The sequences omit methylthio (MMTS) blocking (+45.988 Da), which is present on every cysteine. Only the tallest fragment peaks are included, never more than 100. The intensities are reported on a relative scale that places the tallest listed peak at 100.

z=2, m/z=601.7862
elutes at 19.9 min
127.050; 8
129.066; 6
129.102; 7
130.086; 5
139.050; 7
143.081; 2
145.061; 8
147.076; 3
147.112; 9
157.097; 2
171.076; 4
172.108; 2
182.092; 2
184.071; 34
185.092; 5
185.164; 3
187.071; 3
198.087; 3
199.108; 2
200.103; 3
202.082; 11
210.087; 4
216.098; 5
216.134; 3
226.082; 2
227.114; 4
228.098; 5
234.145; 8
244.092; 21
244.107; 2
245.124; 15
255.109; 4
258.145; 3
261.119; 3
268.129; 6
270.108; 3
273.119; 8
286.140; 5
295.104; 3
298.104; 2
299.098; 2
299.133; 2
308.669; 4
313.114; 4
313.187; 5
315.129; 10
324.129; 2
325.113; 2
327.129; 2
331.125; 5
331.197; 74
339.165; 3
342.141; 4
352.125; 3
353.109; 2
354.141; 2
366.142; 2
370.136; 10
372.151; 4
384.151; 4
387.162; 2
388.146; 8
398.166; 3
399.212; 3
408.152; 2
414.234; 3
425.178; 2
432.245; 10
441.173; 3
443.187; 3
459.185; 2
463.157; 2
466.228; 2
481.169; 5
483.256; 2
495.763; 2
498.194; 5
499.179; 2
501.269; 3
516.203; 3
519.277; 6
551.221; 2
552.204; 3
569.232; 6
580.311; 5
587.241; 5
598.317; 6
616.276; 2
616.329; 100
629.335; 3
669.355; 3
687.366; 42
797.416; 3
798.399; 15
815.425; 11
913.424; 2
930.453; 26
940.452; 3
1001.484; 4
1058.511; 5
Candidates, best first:
1. GSGADQAPSTPSK: 0.99
Formula: C48H79N15O21
Error: +0.3 ppm
Bonds covered: 11 of 12
Residues whose order the peaks leave open: G1-S2
Explained peaks: b2-H2O = 127.050; int(GA) = 129.066; y1-H2O = 129.102; y1-NH3 = 130.086; b2 = 145.061; y1 = 147.112; int(PS-CO) = 157.097; int(QA-CO) = 172.108; b3-H2O = 184.071; int(PS) = 185.092; int(AD) = 187.071; int(SGA-H2O) = 198.087; int(TP) = 199.108; int(QA) = 200.103; b3 = 202.082; int(SGA) = 216.098; y2-H2O = 216.134; y2 = 234.145; int(DQ) = 244.092; a4 = 245.124; b4-H2O = 255.109; int(PST-H2O) = 268.129; b4 = 273.119; int(PST) = 286.140; y6++ = 308.669; y3-H2O = 313.187; int(ADQ) = 315.129; int(SGAD) = 331.125; y3 = 331.197; b5-H2O = 370.136; int(GADQ) = 372.151; b5 = 388.146; y8-H2O++ = 399.212; y4-H2O = 414.234; y4 = 432.245; b6-H2O = 498.194; b6-NH3 = 499.179; y5-H2O = 501.269; b6 = 516.203; y5 = 519.277; b7-H2O = 569.232; b7 = 587.241; y6-H2O = 598.317; y6 = 616.329; y7-H2O = 669.355; y7 = 687.366; y8-H2O = 797.416; y8-NH3 = 798.399; y8 = 815.425; y9-NH3 = 913.424; y9 = 930.453; y10 = 1001.484; y11 = 1058.511

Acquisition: Sample origin: Marchantia polymorpha. The proteins had been digested by trypsin. Spectra from Orbitrap Exploris 480, fragmentation method HCD.